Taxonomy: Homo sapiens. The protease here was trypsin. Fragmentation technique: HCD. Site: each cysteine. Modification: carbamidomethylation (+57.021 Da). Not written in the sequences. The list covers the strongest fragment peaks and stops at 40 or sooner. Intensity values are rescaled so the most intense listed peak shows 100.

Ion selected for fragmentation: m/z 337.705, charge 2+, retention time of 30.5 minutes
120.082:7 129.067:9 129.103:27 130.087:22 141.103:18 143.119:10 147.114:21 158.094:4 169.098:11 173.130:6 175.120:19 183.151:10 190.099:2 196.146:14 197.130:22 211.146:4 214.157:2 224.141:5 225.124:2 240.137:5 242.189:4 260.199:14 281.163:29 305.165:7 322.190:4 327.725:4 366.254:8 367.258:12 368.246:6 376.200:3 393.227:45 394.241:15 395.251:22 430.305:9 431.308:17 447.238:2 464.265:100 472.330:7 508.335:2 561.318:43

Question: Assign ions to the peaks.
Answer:
- 464.27: y4
- 393.23: y3
- 561.32: y5
- 281.16: y5^2+
- 175.12: y1
- 141.10: int(PA-CO)
- 169.10: int(PA)
- 183.15: a2
- 120.08: Imm-F
- 305.17: y2-NH3
- 240.14: int(PAA)
- 322.19: y2
- 211.15: b2
- 158.09: y1-NH3
- 376.20: y3-NH3
- 447.24: y4-NH3

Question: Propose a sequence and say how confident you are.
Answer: LPAAFR (prob. 0.99)